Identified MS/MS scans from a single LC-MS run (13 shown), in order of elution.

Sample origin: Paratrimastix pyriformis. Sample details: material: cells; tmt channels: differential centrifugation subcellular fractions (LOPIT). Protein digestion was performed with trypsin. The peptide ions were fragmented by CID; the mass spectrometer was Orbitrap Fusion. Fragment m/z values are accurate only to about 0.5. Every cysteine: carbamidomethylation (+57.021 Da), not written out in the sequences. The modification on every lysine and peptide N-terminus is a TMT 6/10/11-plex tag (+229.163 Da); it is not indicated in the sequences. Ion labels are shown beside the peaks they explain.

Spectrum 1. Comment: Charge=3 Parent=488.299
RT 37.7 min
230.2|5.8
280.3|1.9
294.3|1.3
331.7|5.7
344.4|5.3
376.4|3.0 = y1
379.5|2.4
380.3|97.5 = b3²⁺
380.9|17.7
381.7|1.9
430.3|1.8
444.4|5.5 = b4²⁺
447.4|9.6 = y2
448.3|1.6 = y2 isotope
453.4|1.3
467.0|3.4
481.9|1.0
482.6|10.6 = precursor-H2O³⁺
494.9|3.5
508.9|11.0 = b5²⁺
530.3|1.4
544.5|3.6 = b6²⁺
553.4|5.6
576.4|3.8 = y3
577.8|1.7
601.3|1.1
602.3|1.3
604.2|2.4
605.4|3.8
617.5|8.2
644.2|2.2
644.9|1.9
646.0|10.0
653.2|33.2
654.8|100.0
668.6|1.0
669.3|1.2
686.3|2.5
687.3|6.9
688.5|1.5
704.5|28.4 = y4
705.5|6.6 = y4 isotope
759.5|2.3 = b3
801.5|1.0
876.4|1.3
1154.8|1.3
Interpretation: KGDQEAK
Certainty: very strong, 99%
Alternatives: -
Chemical formula: C55[13C]12H114N13[15N]3O19 | Bond coverage: 4 of 6 | Precursor neutral mass: 1461.875 Da

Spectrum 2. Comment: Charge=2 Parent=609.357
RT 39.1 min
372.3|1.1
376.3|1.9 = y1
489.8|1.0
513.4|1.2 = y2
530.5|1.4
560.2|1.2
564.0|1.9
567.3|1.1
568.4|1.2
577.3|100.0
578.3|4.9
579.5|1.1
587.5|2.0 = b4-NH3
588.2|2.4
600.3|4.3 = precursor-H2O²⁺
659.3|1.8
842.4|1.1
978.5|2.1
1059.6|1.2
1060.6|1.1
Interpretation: GIGM[Oxidation]THK
Certainty: strong, 90%
Alternatives: -
Chemical formula: C47[13C]8H94N12[15N]2O14S | Bond coverage: 2 of 6 | Precursor neutral mass: 1216.699 Da

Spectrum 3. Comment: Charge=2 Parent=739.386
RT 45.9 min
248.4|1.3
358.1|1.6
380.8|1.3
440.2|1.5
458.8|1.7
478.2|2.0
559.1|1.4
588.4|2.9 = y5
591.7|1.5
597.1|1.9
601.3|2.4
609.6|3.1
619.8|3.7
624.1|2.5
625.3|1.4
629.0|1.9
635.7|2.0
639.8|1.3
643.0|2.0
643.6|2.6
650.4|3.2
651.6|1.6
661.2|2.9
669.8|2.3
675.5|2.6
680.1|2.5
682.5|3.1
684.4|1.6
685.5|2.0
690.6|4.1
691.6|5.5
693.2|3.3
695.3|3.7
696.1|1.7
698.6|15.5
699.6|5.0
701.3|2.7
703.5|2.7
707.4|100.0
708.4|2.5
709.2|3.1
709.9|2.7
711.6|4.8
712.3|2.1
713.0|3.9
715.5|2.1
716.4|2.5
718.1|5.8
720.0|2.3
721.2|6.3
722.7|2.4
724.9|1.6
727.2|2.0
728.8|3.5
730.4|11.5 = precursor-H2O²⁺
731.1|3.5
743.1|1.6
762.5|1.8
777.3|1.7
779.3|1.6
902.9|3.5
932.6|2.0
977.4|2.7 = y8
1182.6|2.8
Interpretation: RDM[Oxidation]LEQVEGR
Certainty: strong, 90%
Alternatives: -
Chemical formula: C57[13C]4H105N18[15N]O21S | Bond coverage: 2 of 9 | Precursor neutral mass: 1476.757 Da

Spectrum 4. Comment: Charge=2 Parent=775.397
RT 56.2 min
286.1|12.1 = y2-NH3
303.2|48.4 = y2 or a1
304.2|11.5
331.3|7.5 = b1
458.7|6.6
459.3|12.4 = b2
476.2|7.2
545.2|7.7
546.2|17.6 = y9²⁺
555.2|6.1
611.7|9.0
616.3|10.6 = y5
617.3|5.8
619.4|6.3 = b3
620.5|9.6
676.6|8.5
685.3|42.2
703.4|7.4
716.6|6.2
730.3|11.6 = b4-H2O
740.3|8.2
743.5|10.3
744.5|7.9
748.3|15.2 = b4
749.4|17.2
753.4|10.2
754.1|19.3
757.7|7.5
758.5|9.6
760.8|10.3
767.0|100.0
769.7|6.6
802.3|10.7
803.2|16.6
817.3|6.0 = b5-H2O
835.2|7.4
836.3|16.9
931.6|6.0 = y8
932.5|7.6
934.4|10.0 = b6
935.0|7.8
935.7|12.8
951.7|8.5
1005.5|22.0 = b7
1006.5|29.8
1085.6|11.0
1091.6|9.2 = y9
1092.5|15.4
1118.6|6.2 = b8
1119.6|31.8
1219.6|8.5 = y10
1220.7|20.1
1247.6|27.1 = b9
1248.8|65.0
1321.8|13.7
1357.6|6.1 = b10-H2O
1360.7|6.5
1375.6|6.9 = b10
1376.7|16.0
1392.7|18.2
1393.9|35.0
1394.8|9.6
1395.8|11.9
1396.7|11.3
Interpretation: TQCESVALEQR
Certainty: very strong, 99%
Alternatives: -
Chemical formula: C60[13C]4H109N18[15N]O23S | Bond coverage: 9 of 10 | Precursor neutral mass: 1548.779 Da

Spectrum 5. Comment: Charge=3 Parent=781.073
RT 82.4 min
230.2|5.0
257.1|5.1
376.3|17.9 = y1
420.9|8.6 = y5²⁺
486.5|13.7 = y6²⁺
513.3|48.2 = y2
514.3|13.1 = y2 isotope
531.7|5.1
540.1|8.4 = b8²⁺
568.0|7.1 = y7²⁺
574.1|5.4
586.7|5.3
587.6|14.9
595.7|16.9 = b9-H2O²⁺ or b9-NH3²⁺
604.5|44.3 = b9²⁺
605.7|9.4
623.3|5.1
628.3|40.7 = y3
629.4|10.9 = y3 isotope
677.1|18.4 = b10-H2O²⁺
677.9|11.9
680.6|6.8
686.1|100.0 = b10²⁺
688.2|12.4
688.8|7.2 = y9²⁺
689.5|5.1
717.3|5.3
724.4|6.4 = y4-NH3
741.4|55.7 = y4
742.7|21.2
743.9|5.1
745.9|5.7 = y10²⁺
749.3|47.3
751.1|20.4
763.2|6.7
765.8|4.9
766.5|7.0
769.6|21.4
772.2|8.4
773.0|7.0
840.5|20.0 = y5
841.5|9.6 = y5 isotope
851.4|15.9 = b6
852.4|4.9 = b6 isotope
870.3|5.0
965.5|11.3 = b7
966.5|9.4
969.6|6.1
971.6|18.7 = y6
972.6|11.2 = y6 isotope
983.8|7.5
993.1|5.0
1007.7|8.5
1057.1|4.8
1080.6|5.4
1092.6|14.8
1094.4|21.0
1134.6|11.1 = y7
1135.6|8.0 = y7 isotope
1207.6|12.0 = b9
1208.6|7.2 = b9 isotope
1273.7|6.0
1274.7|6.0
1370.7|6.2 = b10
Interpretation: VNSGTYNNQYMVIDHK
Certainty: very strong, 99%
Alternatives: -
Chemical formula: C97[13C]8H163N25[15N]2O31S | Bond coverage: 10 of 15 | Precursor neutral mass: 2340.197 Da

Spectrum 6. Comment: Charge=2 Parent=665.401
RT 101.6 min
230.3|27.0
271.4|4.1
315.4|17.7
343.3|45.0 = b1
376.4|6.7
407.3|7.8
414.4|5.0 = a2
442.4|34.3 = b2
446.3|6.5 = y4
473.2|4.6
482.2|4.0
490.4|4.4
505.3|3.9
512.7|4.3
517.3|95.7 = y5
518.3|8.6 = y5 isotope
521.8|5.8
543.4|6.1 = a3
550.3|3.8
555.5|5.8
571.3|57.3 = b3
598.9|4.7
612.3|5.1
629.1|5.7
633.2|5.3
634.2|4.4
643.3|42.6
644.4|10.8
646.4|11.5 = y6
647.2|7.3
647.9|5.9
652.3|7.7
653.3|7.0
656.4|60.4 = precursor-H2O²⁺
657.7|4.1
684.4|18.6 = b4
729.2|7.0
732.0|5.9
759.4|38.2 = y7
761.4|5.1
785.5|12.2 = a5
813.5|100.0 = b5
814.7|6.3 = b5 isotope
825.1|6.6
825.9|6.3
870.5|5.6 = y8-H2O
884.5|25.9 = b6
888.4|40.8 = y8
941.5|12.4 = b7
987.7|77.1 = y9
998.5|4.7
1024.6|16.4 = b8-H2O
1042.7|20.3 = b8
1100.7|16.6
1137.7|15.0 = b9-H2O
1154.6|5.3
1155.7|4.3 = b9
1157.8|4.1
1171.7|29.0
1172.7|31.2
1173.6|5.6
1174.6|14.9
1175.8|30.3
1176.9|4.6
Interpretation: LVELEAGTIR
Certainty: very strong, 99%
Alternatives: -
Chemical formula: C56[13C]4H105N14[15N]O18 | Bond coverage: 9 of 9 | Precursor neutral mass: 1328.787 Da

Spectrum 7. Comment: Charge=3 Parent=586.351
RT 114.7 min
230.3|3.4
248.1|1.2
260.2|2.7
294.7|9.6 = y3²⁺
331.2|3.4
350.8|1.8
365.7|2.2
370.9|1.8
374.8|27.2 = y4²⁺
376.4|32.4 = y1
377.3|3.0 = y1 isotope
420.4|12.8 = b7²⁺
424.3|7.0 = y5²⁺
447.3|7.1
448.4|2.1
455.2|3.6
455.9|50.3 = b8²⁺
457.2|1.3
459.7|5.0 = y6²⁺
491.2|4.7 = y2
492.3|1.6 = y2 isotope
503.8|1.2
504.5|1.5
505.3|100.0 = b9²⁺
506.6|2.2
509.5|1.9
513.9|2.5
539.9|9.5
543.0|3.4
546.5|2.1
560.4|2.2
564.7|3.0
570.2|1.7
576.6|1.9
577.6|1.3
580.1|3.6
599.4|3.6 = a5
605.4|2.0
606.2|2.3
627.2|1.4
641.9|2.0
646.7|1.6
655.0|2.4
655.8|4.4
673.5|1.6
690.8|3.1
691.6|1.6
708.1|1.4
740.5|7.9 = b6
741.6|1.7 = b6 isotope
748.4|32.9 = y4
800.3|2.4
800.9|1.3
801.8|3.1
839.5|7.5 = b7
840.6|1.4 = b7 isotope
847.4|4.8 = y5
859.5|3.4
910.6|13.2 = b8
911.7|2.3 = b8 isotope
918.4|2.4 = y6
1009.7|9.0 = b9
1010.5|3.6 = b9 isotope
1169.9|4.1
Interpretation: AVIGGLVAVCPDK
Certainty: very strong, 99%
Alternatives: -
Chemical formula: C73[13C]8H139N17[15N]2O21S | Bond coverage: 7 of 12 | Precursor neutral mass: 1756.031 Da

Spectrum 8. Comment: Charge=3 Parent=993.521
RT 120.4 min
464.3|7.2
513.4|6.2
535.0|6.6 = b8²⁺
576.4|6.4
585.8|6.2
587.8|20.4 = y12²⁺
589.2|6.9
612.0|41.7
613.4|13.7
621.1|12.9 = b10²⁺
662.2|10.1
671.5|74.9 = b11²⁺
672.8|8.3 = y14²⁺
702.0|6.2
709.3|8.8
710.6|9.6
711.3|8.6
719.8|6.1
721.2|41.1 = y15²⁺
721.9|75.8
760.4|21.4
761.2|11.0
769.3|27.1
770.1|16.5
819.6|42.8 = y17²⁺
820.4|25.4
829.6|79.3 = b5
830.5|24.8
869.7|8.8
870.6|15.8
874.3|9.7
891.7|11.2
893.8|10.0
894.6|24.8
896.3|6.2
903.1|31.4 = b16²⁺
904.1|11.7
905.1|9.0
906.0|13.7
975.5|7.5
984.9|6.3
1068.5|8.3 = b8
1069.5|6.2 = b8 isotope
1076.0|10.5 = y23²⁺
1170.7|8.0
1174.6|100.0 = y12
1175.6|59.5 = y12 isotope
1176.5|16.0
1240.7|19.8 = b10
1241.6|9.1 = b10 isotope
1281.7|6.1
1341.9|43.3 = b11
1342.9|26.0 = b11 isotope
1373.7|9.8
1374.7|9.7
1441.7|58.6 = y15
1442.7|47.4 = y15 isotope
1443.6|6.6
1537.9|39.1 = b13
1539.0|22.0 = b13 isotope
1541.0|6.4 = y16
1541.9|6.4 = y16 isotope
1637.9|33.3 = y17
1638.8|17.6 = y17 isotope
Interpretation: EQQTIPAATATPVPAVPATGDAGDALMR
Certainty: strong, 90%
Alternatives: -
Chemical formula: C125[13C]4H213N34[15N]O43S | Bond coverage: 8 of 27 | Precursor neutral mass: 2977.541 Da

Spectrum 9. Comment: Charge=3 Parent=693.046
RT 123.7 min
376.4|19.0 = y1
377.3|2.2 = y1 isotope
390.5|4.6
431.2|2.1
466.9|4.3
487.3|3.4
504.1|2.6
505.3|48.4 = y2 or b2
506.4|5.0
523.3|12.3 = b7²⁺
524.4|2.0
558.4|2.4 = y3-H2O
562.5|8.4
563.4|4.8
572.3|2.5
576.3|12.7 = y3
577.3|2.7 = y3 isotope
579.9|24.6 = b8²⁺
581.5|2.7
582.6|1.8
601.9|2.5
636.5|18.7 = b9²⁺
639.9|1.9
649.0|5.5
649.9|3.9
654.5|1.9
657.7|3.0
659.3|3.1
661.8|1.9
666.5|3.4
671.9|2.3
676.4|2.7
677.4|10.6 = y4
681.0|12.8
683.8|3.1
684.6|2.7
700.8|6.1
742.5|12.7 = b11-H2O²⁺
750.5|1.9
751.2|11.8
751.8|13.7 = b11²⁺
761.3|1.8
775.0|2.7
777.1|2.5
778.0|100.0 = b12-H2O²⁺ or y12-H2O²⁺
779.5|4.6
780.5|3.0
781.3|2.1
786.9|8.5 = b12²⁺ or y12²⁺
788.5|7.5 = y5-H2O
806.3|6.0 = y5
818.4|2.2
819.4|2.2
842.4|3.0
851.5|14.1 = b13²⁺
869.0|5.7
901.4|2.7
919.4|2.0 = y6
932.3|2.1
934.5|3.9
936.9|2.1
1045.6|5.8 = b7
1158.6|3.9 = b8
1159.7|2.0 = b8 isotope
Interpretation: CDINEALILETAEK
Certainty: very strong, 99%
Alternatives: -
Chemical formula: C84[13C]8H155N19[15N]2O30S | Bond coverage: 6 of 13 | Precursor neutral mass: 2076.116 Da

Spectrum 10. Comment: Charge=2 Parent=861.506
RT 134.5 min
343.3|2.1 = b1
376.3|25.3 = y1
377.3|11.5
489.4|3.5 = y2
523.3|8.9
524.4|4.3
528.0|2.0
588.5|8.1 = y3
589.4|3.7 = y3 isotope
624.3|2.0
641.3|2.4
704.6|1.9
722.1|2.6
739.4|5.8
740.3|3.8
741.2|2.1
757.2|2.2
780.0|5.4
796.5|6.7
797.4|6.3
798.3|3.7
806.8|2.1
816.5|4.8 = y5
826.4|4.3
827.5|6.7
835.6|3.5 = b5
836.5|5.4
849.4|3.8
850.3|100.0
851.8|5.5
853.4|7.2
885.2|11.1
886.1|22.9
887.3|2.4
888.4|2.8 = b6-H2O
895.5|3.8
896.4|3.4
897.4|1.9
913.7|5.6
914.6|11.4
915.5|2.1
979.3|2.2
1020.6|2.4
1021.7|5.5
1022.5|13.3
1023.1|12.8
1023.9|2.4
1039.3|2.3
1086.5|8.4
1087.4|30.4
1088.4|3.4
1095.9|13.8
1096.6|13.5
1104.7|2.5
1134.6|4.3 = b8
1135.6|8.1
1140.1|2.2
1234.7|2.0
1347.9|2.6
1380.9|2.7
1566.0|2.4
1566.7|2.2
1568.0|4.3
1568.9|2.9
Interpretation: LANCFALDVLK
Certainty: strong, 90%
Alternatives: -
Chemical formula: C73[13C]8H134N16[15N]2O20S | Bond coverage: 6 of 10 | Precursor neutral mass: 1720.997 Da

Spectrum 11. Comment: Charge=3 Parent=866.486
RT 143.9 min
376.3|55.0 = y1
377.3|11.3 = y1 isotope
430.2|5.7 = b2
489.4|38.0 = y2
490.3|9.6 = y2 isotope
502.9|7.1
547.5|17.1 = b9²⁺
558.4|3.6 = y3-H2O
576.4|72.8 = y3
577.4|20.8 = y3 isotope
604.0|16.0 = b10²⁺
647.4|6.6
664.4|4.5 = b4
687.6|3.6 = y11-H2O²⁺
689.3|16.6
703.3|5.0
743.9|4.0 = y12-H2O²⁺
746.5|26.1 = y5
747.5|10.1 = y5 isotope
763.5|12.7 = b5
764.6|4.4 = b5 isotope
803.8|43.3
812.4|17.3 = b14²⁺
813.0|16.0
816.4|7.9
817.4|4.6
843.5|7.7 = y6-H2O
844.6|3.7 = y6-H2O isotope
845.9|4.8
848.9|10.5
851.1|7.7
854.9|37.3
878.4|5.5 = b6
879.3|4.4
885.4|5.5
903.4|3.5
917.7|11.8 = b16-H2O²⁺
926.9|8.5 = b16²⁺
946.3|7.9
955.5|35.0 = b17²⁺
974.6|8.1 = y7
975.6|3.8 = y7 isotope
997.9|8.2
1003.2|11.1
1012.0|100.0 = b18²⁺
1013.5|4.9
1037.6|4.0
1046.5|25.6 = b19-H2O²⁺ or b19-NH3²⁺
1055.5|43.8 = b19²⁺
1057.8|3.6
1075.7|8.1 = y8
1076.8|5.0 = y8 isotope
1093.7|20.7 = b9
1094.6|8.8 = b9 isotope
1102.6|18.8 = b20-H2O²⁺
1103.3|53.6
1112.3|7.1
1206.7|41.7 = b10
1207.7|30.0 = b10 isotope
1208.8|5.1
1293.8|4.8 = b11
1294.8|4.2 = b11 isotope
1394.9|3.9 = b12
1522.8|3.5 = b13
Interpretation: TVSFVDSGAISTQTLDGLSLK
Certainty: very strong, 99%
Alternatives: -
Chemical formula: C109[13C]8H195N25[15N]2O38 | Bond coverage: 15 of 20 | Precursor neutral mass: 2596.436 Da

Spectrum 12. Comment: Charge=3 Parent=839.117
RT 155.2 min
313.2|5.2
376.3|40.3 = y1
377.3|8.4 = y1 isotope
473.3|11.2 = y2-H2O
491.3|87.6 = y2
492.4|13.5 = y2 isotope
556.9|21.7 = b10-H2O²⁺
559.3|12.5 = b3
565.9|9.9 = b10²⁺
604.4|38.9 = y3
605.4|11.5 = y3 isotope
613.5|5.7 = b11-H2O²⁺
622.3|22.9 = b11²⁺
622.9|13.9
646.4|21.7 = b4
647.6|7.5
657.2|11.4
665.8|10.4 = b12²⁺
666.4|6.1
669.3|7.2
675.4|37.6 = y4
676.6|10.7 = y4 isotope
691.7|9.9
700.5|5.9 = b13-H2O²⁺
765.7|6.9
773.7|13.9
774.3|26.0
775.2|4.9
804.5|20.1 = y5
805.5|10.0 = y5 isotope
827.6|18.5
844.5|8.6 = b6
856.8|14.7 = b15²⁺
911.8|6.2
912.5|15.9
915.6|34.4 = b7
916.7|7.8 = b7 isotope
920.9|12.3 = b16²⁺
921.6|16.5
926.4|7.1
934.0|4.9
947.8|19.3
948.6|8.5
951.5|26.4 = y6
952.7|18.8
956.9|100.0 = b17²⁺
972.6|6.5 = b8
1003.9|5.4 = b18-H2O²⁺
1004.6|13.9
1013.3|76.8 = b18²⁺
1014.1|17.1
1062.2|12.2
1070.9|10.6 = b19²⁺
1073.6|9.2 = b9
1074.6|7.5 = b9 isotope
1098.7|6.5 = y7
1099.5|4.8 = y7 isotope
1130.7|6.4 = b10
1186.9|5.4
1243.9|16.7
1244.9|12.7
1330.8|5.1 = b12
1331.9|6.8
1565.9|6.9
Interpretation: LSESPTAGTGLSSFFEALDK
Certainty: very strong, 99%
Alternatives: -
Chemical formula: C107[13C]8H181N23[15N]2O37 | Bond coverage: 16 of 19 | Precursor neutral mass: 2514.329 Da

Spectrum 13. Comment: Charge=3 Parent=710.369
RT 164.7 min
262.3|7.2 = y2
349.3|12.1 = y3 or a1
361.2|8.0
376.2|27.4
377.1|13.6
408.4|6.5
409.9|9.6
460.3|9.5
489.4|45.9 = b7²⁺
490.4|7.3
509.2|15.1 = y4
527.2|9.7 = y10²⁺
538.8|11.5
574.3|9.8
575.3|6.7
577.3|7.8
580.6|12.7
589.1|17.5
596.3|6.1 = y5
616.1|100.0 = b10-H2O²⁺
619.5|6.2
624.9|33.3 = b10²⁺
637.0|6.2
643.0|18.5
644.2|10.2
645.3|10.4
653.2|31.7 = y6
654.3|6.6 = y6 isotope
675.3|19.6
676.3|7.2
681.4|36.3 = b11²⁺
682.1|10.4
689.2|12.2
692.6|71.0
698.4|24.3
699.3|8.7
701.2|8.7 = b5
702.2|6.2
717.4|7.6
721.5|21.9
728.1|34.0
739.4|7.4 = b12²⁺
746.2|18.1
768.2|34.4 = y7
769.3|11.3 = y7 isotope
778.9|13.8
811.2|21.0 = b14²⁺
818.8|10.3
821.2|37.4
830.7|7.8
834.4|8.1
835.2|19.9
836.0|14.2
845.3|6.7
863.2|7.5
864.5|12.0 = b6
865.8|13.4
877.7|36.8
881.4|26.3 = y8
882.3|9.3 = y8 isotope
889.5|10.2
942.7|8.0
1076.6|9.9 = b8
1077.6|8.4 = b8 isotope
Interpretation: FGPIGYLVTALDGSCSSR
Certainty: very strong, 99%
Alternatives: -
Chemical formula: C91[13C]4H150N23[15N]O29S | Bond coverage: 10 of 17 | Precursor neutral mass: 2128.085 Da